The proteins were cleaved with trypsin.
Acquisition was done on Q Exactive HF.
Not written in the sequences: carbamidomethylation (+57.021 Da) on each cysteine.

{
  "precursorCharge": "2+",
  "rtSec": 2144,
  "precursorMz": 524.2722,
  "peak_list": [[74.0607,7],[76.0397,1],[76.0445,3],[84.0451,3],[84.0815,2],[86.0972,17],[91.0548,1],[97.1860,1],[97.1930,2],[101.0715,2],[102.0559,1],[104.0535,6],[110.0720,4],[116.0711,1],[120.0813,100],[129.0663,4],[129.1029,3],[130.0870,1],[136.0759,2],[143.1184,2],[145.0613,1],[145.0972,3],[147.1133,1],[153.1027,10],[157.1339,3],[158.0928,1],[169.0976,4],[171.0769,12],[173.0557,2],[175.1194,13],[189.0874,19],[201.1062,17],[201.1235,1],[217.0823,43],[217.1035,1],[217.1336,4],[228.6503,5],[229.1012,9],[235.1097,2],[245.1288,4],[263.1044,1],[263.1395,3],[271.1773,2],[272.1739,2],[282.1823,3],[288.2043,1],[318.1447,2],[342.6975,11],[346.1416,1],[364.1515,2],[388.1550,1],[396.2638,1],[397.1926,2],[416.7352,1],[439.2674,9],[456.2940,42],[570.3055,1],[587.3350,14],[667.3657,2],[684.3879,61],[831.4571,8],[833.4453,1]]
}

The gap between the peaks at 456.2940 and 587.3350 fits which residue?
It works out to 131.0410, which fits methionine (M) (residue mass 131.0405).

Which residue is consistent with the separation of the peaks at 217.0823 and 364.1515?
A residue mass of 147.0684, that of phenylalanine (F), matches the observed gap of 147.0692.

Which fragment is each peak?
y1 (175.1194), y2 (288.2043), y4 (456.2940), y4++ (228.6503), y5 (587.3350), y6 (684.3879), y6++ (342.6975), y7 (831.4571), b2 (217.0823), b3 (364.1515), y1-NH3 (158.0928), y2-NH3 (271.1773), y4-NH3 (439.2674), y5-NH3 (570.3055), y6-NH3 (667.3657), b3-H2O (346.1416), a1 (74.0607), a2 (189.0874), internal PA (169.0976), internal PM-CO (201.1062), internal FP-CO (217.1336), internal PM (229.1012), internal DF-CO (235.1097), internal FP (245.1288), internal DF (263.1044), internal PAI (282.1823), internal PMPA (397.1926), immonium L/I (86.0972), immonium M (104.0535), immonium F (120.0813)

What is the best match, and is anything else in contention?
1. TDFPMPAIR (0.99)

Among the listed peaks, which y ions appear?
y1, y2, y4, y5, y6 and y7.

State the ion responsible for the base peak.
The peak at m/z 120.0813 is the ion immonium F, which here means the immonium ion of phenylalanine.

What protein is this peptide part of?
Cytochrome c oxidase subunit 4 (cox4, M1R0B9, Locusta migratoria), residues 48 to 56.

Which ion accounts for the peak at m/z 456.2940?
m/z 456.2940 is identified as y4, representing the last 4 residues (PAIR), charge 1+.